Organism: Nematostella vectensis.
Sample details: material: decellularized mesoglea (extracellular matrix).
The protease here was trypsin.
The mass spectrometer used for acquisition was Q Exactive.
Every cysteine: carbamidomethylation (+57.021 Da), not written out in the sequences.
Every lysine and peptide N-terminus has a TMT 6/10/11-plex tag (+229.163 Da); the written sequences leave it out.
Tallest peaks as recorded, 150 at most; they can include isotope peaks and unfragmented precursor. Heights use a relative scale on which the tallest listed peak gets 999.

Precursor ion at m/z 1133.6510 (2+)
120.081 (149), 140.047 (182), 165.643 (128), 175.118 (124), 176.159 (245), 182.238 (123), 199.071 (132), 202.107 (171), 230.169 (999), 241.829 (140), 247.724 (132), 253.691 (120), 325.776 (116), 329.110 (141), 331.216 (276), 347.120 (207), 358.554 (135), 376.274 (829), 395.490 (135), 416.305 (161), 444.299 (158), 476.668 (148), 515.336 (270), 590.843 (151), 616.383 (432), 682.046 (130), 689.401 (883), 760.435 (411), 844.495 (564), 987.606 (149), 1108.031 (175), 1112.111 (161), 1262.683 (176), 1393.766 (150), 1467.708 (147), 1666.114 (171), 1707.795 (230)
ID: TLATIDTSFTLLAPTDK
How sure: 99%
Elemental formula: C97[13C]8H174N20[15N]2O32; Monoisotopic mass: 2265.2874 Da; Error: +0.0 ppm; Explained intensity: 60%; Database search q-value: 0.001; From protein: FAS1 domain-containing protein (NEMVEDRAFT_v1g238669, A7RJ38); Protein positions: 412-428; Protein's organism: Nematostella vectensis; Order not shown by the fragments: I5-D6, T7-L11, P14-D16
Interpreted peaks:
376.27 y1+
689.40 y4+
760.44 y5+
331.22 b1+
444.30 b2+
515.34 b3+
616.38 b4+
844.50 b6+
1393.77 b11+
1262.68 b10-H2O+
416.31 a2+
120.08 imm(F)
230.17 whole tag